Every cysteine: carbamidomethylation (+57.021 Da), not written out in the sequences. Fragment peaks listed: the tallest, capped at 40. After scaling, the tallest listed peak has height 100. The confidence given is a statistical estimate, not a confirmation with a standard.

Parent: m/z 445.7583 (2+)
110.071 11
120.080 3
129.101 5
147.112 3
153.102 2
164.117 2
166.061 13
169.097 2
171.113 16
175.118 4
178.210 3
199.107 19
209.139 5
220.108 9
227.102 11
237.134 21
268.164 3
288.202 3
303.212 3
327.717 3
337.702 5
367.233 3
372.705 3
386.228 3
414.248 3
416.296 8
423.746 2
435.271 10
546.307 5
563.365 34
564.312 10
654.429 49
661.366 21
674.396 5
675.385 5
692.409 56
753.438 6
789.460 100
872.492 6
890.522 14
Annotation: 147.112: y1 +K; 303.212: y2 +R; 416.296: y3 +L; 563.365: y4 +F; 692.409: y5 +E; 789.460: y6 +P; 199.107: b2 +TP; 372.705: b6^2; 129.101: y1-H2O; 674.396: y5-H2O; 675.385: y5-NH3; 337.702: y5-H2O^2; 386.228: y6-H2O^2; 171.113: a2; 227.102: int(PE); 120.080: immonium F
What it could be:
#1 TPEFLRK (0.99)
Mods: none; Molecular formula: C41H67N11O11; Calculated mass: 889.5022 Da; Error: -0.1 ppm; Explained intensity: 57%; Cleavages seen: 6 of 6; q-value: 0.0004; Residues whose order the peaks leave open: none

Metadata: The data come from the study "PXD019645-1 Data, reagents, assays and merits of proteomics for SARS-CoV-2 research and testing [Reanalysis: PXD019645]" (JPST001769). Peptides were generated by digestion with trypsin. Instrument = Orbitrap Fusion Lumos.